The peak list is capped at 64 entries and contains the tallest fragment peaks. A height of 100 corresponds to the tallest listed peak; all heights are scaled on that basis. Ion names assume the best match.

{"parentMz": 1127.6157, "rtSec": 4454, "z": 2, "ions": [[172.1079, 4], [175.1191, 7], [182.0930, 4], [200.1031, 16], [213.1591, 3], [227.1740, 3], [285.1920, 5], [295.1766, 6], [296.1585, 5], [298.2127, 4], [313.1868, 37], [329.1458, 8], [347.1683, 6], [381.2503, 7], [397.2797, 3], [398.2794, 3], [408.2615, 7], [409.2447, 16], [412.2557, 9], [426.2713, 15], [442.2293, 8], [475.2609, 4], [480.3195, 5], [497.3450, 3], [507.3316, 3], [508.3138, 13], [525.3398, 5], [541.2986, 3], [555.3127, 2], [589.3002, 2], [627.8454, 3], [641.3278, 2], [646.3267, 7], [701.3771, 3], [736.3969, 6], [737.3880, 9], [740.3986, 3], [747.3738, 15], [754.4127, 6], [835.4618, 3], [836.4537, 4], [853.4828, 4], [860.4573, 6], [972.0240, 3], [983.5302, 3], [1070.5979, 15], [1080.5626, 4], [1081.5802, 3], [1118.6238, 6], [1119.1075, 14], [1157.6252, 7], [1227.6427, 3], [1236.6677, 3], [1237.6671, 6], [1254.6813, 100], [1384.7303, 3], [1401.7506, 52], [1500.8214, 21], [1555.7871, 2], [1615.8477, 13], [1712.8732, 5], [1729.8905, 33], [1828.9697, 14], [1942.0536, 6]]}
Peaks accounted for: 175.12 [y1 +R] | 347.17 [y3 +GD] | 475.26 [y4 +K] | 589.30 [y5 +N] | 646.33 [y6 +G] | 747.37 [y7 +T] | 860.46 [y8 +I] | 1070.60 [y10 +PL] | 1157.63 [y11 +S] | 1254.68 [y12 +P] | 627.85 [y12^2] | 1401.75 [y13 +F] | 701.38 [y13^2] | 1500.82 [y14 +V] | 1615.85 [y15 +D] | 1729.89 [y16 +N] | 1828.97 [y17 +V] | 1942.05 [y18 +L] | 200.10 [b2 +QA] | 313.19 [b3 +I] | 426.27 [b4 +L] | 525.34 [b5 +V] | 754.41 [b7 +ND] | 853.48 [b8 +V] | 1236.67 [y12-H2O] | 1237.67 [y12-NH3] | 1384.73 [y13-NH3] | 1712.87 [y16-NH3] | 182.09 [b2-H2O] | 295.18 [b3-H2O] | 296.16 [b3-NH3] | 408.26 [b4-H2O] | 409.24 [b4-NH3] | 507.33 [b5-H2O] | 508.31 [b5-NH3] | 736.40 [b7-H2O] | 737.39 [b7-NH3] | 835.46 [b8-H2O] | 836.45 [b8-NH3] | 983.53 [b9-NH3] | 1080.56 [b10-NH3] | 172.11 [a2] | 285.19 [a3] | 398.28 [a4] | 497.35 [a5] | 1119.11 [precursor-NH3^2] | 213.16 [internal LV] | 227.17 [internal IL] | 298.21 [internal AIL] | 329.15 [internal VND] | 397.28 [internal AILV] | 442.23 [internal LVND] | 1081.58 [b10-NH3 iso1]
Leading candidate: QAILVNDVFPSPLITGNKGDR - firm
Calculated mass: 2253.2117 Da | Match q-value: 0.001 | Neutral mass: 2253.217 Da | Order not shown by the fragments: Q1-A2, P12-L13, G19-D20

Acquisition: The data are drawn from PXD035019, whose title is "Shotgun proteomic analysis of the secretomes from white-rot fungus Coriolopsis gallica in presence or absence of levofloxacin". Biological source: Coriolopsis gallica. Culture supernatant proteins run briefly on SDS-PAGE as a single band, in-gel trypsin digestion, nano C18 LC with a 90 min gradient, Q Exactive HF data-dependent HCD MS/MS (top 20). Conditions of this sample: strain: CLBE55 (BRFM 3473); material: culture supernatant (secretome); medium: M7 medium with 300 µM CuSO4. Proteins were proteolysed with trypsin. Measurements were performed with Q Exactive HF as the instrument.